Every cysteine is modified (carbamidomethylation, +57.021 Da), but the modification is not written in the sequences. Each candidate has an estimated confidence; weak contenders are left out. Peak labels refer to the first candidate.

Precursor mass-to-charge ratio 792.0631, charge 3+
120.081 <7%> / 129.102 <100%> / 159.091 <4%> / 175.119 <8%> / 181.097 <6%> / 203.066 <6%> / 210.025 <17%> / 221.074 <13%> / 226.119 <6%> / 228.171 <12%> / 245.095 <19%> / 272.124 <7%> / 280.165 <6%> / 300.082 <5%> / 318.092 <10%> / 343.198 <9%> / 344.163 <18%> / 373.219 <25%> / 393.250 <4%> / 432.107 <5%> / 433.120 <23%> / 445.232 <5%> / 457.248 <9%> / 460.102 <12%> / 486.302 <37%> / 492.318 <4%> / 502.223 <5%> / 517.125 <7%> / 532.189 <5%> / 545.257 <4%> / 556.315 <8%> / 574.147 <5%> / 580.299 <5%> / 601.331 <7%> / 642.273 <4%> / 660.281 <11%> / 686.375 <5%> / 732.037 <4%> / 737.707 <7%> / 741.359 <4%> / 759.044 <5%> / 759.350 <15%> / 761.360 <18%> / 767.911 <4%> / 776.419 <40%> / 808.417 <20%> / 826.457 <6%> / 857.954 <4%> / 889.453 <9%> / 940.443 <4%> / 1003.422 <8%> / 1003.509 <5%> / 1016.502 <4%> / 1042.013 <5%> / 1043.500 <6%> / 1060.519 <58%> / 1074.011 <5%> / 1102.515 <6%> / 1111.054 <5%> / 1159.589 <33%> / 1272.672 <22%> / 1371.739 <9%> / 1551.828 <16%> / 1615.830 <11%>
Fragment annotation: [(175.119, "y1"), (203.066, "internal DS"), (228.171, "b2"), (245.095, "internal PM[Oxidation]"), (300.082, "internal DSD-H2O"), (318.092, "internal DSD"), (343.198, "b3"), (344.163, "internal VPM[Oxidation]"), (373.219, "y3"), (433.120, "internal DSDD"), (445.232, "y7²⁺"), (457.248, "internal PM[Oxidation]VL"), (486.302, "y4"), (502.223, "b9²⁺"), (545.257, "b5"), (556.315, "internal PM[Oxidation]VLV"), (580.299, "y10²⁺"), (601.331, "y5"), (642.273, "b6-H2O"), (660.281, "b6"), (686.375, "y12²⁺"), (759.044, "y20³⁺"), (759.350, "b7"), (761.360, "y6"), (776.419, "y14-CH4SO²⁺"), (808.417, "y14²⁺"), (857.954, "y15²⁺"), (889.453, "y7"), (1003.509, "y8"), (1016.502, "y18²⁺"), (1042.013, "y19-CH4SO²⁺"), (1043.500, "y9-NH3"), (1060.519, "y9"), (1074.011, "y19²⁺"), (1102.515, "b10"), (1159.589, "y10"), (1272.672, "y11"), (1371.739, "y12"), (1551.828, "y14-CH4SO"), (1615.830, "y14")]
Hits: {"VKDSDDVPM[Oxidation]VLVGNKCDLPTR": "99%"}
Modifications: oxidation on M9 | Calculated mass: 2373.1668 Da | Mass error: +0.3 ppm | Explained intensity: 68% | Species: Homo sapiens | Observed mass: 2373.167 Da | Stretches of unproven order: S4-D5, P8-M9, P19-T20

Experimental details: Origin (species): Homo sapiens. Sample conditions: clinical group: histologically normal; time: fetal; material: ovary; extract: basic reversed-phase peptide fractionation; method: basic reversed-phase fractionation, LTQ Orbitrap Elite; fraction: 08. The enzyme used for digestion was trypsin. The method of fragmentation was HCD.